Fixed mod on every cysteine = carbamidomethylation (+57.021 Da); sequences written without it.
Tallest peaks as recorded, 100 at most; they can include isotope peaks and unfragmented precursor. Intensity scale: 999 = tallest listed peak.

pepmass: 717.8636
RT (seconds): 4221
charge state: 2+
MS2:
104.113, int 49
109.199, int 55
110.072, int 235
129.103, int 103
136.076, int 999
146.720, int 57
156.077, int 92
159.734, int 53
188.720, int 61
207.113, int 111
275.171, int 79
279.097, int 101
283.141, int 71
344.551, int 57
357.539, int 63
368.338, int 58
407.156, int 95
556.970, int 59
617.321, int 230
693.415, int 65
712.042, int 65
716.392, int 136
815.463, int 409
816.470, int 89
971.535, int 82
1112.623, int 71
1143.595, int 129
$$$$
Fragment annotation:
mz,ion
275.171,y2+ +QK
617.321,y5+ +NEV
815.463,y7+ +VV
971.535,y9+ +GV
1143.595,y11+ +DG
407.156,b4+
129.103,y1-H2O+
279.097,internal YD
136.076,Imm-Y
816.470,y7+ isotope
First choice: AGYDGGVVVNEVQK - 90%
Chemical formula: C62H99N17O22; Precursor mass error: -1.7 ppm; Matched intensity: 63%; Bond coverage: 6 of 13; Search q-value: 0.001; Source protein: Chaperonin GroEL (groEL, Q9ZN50); Residues: 455-468; Specificity: one end was not made by the enzyme

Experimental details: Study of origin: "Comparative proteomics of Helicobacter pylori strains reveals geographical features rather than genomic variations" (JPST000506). Digestion protease: trypsin.